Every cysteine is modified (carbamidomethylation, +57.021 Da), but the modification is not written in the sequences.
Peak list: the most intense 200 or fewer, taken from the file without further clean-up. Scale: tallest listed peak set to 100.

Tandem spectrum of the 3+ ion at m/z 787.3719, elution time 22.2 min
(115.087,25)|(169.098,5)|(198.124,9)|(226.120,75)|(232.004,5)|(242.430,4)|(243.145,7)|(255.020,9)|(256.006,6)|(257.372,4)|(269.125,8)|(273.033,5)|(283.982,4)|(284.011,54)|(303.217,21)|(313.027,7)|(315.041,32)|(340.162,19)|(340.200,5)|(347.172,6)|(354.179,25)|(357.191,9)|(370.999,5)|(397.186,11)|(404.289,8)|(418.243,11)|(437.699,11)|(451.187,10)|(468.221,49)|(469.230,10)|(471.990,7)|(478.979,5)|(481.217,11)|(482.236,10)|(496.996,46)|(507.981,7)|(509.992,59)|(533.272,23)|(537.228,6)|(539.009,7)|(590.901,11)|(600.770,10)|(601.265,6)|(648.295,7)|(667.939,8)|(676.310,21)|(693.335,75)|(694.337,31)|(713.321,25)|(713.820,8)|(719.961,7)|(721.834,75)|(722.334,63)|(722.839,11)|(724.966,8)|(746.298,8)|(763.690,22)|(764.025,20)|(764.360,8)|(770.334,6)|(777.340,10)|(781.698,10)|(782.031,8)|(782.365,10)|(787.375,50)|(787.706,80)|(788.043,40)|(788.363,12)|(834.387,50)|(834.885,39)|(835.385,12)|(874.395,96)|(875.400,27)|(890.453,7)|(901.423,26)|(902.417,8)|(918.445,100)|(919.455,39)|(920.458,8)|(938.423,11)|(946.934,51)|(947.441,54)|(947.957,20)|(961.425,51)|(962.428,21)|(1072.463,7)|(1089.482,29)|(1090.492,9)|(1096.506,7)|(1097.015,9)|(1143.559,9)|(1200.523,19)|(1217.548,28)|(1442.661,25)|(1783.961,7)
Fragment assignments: 303.217 (y2), 418.243 (y3), 533.272 (y4), 648.295 (y5), 777.340 (y6), 874.395 (y7), 437.699 (y7++), 961.425 (y8), 481.217 (y8++), 1089.482 (y9), 1217.548 (y10), 1442.661 (y12), 721.834 (y12++), 834.387 (y14++), 946.934 (y16++), 1096.506 (y19++), 763.690 (y20+++), 169.098 (b2), 226.120 (b3), 340.162 (b4), 468.221 (b5), 693.335 (b7), 918.445 (b9), 1143.559 (b11), 1072.463 (y9-NH3), 1200.523 (y10-NH3), 600.770 (y10-NH3++), 713.321 (y12-NH3++), 938.423 (y16-NH3++), 676.310 (b7-NH3), 901.423 (b9-NH3), 198.124 (a3), 890.453 (a9), 781.698 (p-NH3+++), 787.375 (p+++), 269.125 (internal PGN), 354.179 (internal QPQ), 397.186 (internal PGNQ), 482.236 (internal QPQQ), 694.337 (b7 isotope), 713.820 (y12-NH3++ isotope), 722.334 (y12++ isotope), 722.839 (y12++ 2nd isotope), 764.025 (y20+++ isotope), 764.360 (y20+++ 2nd isotope), 782.031 (p-NH3+++ isotope), 782.365 (p-NH3+++ 2nd isotope), 787.706 (p+++ isotope), 788.043 (p+++ 2nd isotope), 834.885 (y14++ isotope), 835.385 (y14++ 2nd isotope), 875.400 (y7 isotope), 919.455 (b9 isotope), 920.458 (b9 2nd isotope), 947.441 (y16++ isotope), 962.428 (y8 isotope), 1090.492 (y9 isotope), 1097.015 (y19++ isotope)
Best candidate: APGNQPQPQPQQQSPEDDDRK
Conf.: 95%
Calculated monoisotopic mass: 2359.0789 Da; Cleavages seen: 16 of 20; Protein's organism: Homo sapiens; Observed mass: 2359.094 Da; Order taken from the database: P6-Q7, P8-Q9, P10-Q11, R20-K21

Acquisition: The analysed material came from Homo sapiens. The spectra were recorded with HCD fragmentation.